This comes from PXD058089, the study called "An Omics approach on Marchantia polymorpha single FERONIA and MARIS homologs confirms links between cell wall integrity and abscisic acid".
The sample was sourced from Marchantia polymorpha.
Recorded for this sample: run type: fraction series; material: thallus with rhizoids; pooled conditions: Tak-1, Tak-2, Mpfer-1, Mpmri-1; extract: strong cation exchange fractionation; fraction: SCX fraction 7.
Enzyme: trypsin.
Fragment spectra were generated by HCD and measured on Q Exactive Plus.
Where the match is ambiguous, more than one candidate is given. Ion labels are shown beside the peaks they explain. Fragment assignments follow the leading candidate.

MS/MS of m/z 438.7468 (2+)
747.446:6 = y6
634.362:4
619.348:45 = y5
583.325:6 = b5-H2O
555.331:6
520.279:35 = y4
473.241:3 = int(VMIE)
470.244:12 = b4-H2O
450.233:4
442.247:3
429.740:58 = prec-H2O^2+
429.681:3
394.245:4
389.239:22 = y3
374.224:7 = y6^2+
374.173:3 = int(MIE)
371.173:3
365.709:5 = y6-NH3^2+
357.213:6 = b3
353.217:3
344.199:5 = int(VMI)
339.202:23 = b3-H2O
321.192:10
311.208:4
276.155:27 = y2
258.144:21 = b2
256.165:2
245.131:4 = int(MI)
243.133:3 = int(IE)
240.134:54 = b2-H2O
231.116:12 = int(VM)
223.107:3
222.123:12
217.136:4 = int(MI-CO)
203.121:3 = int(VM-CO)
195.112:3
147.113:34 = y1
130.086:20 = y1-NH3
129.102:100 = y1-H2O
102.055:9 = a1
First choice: EKVMIEK
Probability correct: 0.50
Could also be: EKVMLEK, 0.50
I/L variants: identical fragment masses.
Precursor neutral mass: 875.479 Da